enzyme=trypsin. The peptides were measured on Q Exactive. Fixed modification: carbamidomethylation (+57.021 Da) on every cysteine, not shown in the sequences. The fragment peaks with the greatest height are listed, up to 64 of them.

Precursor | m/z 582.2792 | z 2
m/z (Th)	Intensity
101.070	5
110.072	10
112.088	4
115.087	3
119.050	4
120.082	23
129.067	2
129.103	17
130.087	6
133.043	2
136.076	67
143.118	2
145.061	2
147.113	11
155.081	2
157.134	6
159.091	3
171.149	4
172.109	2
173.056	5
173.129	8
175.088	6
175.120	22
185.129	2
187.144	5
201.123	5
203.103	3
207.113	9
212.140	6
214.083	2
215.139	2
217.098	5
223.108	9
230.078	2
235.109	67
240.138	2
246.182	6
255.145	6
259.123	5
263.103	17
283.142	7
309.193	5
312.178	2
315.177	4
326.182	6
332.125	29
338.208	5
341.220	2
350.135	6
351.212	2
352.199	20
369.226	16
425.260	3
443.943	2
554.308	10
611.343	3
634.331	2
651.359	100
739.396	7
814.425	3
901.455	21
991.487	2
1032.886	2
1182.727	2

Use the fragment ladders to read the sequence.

The neutral mass calculated from the precursor m/z 582.2792 and charge 2+ is 1162.544 Da.

Reading from the C-terminal end, the y series starts at water plus a proton (19.018):
y1 175.120: +156.102 = R
y3 369.226: +194.106 = a mass that would fit P + P
y5 554.308: +185.082 = possibly A + N, or G + Q (order not shown)
y6 651.359: +97.051 = P
y7 814.425: +163.066 = Y
y8 901.455: +87.030 = S
Mass difference, last y ion to MH+: 262.10 = possibly D + F, or M + M (order not shown)

Start at 1.007 (a proton) and follow the b series from the N-terminus:
b2 263.103: +262.096 = possibly D + F, or M + M (order not shown)
b3 350.135: +87.032 = S

What the steps support is <262.096>SYP<185.082><194.106>R; they leave the rest open.

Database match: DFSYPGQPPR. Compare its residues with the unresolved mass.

262.096 = DF (calculated 262.095)
185.082 = GQ (calculated 185.080)
194.106 = PP (calculated 194.106)
Peptide mass: 1162.541 Da (calculated).

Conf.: very high, 99%
Labelled peaks:
101.070	Q immonium
112.088	R-NH3 immonium
120.082	F immonium
136.076	Y immonium
155.081	int. PG
175.120	y1
235.109	a2
255.145	y2-NH3
263.103	b2
283.142	int. PGQ
326.182	y6++
332.125	b3-H2O
350.135	b3
351.212	y3-H2O
352.199	y3-NH3
369.226	y3
554.308	y5
634.331	y6-NH3
651.359	y6
814.425	y7
901.455	y8